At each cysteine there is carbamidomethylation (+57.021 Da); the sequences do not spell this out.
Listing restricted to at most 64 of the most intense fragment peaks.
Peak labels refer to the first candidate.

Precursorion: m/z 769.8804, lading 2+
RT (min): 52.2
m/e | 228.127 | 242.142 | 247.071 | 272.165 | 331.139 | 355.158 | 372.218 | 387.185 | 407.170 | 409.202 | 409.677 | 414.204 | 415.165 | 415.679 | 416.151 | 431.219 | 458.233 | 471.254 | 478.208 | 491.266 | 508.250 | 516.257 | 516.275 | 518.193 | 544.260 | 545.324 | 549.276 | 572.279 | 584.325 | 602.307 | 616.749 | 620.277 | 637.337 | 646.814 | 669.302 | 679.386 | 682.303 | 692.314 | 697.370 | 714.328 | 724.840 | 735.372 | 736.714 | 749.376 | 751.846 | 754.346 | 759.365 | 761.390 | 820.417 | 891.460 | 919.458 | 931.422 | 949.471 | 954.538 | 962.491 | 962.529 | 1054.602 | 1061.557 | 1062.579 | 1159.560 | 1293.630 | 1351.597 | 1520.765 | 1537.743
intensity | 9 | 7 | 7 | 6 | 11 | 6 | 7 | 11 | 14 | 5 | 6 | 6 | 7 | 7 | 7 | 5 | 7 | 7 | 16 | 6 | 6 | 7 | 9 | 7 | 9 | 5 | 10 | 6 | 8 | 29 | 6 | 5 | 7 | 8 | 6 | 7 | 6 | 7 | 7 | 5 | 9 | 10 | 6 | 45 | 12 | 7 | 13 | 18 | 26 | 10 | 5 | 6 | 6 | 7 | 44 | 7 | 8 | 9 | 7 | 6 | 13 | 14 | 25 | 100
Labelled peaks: 602.307 y6 | 749.376 y7 +F | 820.417 y8 +A | 891.460 y9 +A | 962.491 y10 +A | 1061.557 y11 +V | 646.814 y13^2 +CA | 407.170 b3 +FVC | 478.208 b4 +A | 372.218 y4-H2O | 919.458 b9-H2O | 331.139 internal-VCA
Likeliest peptide: FVCAVAAAFPDGSVK [confident, 99%]
Modified residues: only the fixed ones
Theoretical neutral mass: 1537.7599 Da
Explained intensity: 31%
Order taken from the database: F1-V2, P10-K15

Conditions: enzyme=trypsin.